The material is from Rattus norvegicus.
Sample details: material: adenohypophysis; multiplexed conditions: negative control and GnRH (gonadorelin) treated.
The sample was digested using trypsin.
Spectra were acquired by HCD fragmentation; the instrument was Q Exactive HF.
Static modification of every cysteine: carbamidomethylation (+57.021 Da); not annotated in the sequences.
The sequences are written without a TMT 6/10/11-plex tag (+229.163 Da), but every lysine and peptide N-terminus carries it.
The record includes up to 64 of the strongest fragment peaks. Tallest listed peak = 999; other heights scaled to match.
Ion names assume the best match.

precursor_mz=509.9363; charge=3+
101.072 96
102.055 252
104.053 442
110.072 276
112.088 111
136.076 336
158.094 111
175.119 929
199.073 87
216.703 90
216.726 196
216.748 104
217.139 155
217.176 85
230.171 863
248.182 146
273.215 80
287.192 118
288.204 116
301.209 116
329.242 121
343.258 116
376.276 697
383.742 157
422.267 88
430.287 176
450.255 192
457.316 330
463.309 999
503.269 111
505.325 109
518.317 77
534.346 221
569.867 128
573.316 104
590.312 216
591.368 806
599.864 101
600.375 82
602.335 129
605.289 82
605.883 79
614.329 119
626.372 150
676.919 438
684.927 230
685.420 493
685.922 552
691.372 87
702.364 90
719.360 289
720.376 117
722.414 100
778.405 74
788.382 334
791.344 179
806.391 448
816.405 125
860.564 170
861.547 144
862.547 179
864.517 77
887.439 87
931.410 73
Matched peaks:
ion	m/z
immonium E	102.055
immonium M	104.053
whole tag	230.171
b1	343.258
y1	376.276
b2	430.287
y2	463.309
y3	534.346
b3	590.312
y4	591.368
b4	719.360
y5	722.414
b5-18	788.382
b5	806.391
Suggested sequence: ISCESMGASK
Probability: 99%
Other contenders: none found
Elemental formula: C57[13C]8H112N14[15N]2O21S2; Calculated monoisotopic mass: 1526.7838 Da; Mass error: +2.1 ppm; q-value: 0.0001; Source protein: Twisted gastrulation homolog 1 (Drosophila) (Predicted), isoform CRA_b (Twsg1, A6JRD5); Measured neutral mass: 1526.787 Da; Order not shown by the fragments: none